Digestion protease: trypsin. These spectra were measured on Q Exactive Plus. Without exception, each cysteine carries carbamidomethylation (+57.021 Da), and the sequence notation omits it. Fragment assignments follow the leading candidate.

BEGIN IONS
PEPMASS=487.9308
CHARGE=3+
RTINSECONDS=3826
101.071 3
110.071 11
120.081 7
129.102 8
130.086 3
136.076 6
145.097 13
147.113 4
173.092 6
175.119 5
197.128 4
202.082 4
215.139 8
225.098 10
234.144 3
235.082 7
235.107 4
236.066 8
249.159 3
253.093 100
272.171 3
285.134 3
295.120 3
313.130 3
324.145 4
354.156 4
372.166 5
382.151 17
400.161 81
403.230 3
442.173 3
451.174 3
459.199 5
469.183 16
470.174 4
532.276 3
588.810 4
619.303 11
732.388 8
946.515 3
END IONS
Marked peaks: 145.10 a2; 129.10 y1-18; 173.09 b2; 147.11 y1; 588.81 y10^2; 130.09 y1-17; 234.14 y2; 946.52 y8
Leading candidate: TALTEDEKLNLSK (probable)
Elemental formula: C62H108N16O24 | Mass error: -1.1 ppm | Intensity explained: 11% | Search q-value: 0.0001 | Organism: Plasmodium berghei | Precursor neutral mass: 1460.771 Da | Residues whose order the peaks leave open: T1-A2, T4-E5, D6-L11